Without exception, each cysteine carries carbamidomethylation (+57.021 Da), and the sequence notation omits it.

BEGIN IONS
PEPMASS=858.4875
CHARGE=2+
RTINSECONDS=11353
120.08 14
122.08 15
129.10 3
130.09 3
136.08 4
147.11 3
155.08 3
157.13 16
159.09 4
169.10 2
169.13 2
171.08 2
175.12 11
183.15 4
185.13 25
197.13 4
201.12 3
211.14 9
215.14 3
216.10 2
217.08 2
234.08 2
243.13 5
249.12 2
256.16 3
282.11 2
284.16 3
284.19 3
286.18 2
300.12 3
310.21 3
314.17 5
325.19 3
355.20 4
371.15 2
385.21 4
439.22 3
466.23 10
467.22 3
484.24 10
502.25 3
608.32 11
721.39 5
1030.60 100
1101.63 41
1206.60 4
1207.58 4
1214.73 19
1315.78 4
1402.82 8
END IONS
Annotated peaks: none made
Best candidate: unknown
Observed mass: 1714.960 Da

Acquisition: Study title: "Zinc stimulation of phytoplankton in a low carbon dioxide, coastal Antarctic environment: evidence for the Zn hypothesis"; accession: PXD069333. Conditions of this sample: organism: marine phytoplankton community (marine metagenome); material: seawater particulate biomass on GFF filter; setting: coastal Antarctic surface ocean, shipboard incubation. The digest was prepared with trypsin. Analysis was carried out on Orbitrap Fusion.